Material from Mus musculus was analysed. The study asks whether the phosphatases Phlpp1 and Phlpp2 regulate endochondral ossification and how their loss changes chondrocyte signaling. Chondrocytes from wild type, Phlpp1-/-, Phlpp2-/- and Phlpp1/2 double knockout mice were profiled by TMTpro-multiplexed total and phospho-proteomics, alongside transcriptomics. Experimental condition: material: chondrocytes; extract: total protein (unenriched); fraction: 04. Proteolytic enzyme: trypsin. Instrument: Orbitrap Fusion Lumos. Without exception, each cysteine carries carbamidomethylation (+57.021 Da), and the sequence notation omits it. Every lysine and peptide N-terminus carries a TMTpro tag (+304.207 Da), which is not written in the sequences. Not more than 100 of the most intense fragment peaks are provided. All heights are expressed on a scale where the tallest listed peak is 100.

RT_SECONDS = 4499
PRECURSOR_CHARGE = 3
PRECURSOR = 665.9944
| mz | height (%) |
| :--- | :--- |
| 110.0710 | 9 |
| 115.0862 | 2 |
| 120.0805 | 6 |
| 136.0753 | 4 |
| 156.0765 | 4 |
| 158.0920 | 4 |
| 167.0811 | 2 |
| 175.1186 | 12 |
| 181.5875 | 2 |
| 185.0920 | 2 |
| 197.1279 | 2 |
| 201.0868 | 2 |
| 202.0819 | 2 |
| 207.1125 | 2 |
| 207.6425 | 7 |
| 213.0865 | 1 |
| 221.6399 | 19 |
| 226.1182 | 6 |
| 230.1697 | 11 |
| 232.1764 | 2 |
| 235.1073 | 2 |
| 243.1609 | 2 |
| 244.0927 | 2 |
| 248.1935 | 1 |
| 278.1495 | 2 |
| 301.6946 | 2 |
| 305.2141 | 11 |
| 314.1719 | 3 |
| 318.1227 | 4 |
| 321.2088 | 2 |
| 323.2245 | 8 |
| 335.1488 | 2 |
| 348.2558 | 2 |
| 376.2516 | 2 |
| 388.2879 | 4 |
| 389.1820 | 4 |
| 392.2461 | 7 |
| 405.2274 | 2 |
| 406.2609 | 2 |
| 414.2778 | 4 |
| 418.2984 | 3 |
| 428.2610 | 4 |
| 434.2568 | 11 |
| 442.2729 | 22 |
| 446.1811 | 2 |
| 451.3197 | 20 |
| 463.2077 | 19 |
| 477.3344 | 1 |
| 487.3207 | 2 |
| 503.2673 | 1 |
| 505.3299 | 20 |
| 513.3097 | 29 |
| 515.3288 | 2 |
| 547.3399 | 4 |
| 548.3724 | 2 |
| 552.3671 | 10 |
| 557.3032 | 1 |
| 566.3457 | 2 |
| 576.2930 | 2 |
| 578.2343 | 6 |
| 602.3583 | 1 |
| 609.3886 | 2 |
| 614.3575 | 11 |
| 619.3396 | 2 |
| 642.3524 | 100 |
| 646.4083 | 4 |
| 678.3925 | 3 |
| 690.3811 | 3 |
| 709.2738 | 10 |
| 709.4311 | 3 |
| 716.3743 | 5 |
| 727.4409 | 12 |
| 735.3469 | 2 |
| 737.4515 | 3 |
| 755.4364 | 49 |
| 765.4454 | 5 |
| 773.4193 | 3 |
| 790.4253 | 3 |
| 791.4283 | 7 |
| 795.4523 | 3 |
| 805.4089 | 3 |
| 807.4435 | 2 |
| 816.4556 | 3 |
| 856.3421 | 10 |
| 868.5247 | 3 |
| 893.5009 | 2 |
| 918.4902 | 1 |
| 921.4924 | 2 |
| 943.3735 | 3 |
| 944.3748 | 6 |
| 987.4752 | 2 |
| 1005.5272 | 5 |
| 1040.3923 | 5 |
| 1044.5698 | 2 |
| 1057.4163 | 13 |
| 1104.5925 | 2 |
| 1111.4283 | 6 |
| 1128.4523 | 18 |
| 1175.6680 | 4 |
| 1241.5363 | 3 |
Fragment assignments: Imm-H (110.07), Imm-F (120.08), y1-NH3 (158.09), y1 (175.12), internal-AE (201.09), internal-NS (202.08), internal-SF-CO (207.11), b1++ (221.64), internal-SF (235.11), internal-DQ (244.09), cleaved tag (305.21), internal-AEL (314.17), y2-NH3 (318.12), y2 (335.15), a1 (414.28), b1 (442.27), y3-NH3 (446.18), y3 (463.21), b2 (513.31), y4 (578.23), a3 (614.36), b3 (642.35), y5 (709.27), a4 (727.44), b4 (755.44), y6 (856.34), b5 (868.52), y7 (943.37), y8-NH3 (1040.39), y8 (1057.42), y9-NH3 (1111.43), y9 (1128.45), y10 (1241.54)
Assignment: HAELIANSFMDQCR, 99%
Chemical formula: C78[13C]7H135N23[15N]2O26S2
Calculated monoisotopic mass: 1994.9627 Da
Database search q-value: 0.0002
Protein match: Ataxin-10 (Atxn10, P28658)
Location: 271-284
Protein's organism: Mus musculus
Measured neutral mass: 1994.961 Da
Order not fixed by the main ion series: none